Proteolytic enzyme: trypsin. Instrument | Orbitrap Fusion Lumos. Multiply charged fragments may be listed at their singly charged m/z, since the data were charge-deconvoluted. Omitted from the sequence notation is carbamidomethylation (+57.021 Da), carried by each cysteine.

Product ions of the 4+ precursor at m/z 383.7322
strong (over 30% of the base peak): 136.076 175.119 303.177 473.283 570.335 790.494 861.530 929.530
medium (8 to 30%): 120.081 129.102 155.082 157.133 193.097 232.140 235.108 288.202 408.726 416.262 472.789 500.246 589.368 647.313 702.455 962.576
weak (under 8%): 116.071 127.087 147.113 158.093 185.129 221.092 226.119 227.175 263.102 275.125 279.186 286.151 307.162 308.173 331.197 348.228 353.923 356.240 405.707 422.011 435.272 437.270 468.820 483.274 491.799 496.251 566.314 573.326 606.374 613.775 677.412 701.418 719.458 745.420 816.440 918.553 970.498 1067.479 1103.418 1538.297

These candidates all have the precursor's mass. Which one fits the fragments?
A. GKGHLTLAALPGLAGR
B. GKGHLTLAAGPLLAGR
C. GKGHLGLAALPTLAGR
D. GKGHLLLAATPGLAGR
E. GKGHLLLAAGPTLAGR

Result: D, GKGHLLLAATPGLAGR.

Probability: 98%
Peak labels:
y5	473.283
y6	570.335
b8	790.494
b9	861.530
y3	303.177
y1	175.119
y4	416.262
b10	962.576
int LA-CO	157.133
int PG	155.082
y2	232.140
b10-H2O²⁺	472.789
int PG-CO	127.087
b7	719.458
b6	606.374
int LA	185.129
int LL	227.175
b3-NH3	226.119
int GHL	308.173
y1-NH3	158.093
y3-NH3	286.151